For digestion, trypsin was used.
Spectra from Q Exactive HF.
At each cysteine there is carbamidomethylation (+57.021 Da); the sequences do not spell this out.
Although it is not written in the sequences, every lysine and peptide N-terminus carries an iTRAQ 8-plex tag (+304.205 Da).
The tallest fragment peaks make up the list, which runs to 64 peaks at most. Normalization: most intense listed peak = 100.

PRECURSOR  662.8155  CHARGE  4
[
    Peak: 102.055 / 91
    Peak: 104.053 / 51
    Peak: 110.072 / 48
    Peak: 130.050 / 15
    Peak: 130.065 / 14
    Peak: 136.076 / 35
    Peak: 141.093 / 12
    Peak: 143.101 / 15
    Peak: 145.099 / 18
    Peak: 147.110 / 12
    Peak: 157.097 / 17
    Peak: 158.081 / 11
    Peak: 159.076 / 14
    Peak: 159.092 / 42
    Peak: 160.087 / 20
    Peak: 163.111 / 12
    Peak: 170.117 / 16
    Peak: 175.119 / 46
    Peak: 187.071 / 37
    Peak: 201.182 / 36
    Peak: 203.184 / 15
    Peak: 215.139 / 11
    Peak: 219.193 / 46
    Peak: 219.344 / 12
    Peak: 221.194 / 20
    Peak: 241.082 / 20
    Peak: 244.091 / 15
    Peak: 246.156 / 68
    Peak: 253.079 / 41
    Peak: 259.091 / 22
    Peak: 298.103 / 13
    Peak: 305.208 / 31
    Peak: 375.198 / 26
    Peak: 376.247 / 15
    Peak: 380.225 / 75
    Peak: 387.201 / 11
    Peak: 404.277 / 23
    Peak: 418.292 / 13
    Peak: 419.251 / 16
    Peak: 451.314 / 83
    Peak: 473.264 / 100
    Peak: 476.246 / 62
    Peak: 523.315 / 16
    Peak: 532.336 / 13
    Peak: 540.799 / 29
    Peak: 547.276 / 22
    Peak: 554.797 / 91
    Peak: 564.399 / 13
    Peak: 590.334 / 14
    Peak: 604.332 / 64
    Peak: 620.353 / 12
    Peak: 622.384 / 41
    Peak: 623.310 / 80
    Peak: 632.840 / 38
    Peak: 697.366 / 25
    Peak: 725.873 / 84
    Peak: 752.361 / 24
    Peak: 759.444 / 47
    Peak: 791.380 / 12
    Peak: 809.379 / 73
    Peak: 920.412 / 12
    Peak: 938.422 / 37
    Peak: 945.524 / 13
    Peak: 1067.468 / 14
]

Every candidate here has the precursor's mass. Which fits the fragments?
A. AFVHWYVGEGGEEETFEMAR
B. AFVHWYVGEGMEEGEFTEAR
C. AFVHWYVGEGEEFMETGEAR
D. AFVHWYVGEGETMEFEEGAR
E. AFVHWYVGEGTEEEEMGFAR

Option B: AFVHWYVGEGMEEGEFTEAR.

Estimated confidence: confident, 99%
Fragment ions:
mz,ion
473.26,b5++
102.06,immonium E
554.80,b6++
725.87,b10++
623.31,y5
380.23,b4++
809.38,y7
246.16,y2
604.33,b7++
476.25,y4
104.05,immonium M
110.07,immonium H
759.44,b4
175.12,y1
159.09,immonium W
622.38,b3
632.84,b8++
187.07,internal-GE
938.42,y8
136.08,immonium Y
375.20,y3
697.37,b9++
752.36,y6
259.09,internal-EE
241.08,internal-EE-H2O
157.10,internal-VG
523.32,b2
376.25,b1
244.09,internal-GEG
159.08,internal-GE-CO
1067.47,y9
945.52,b5
920.41,y8-H2O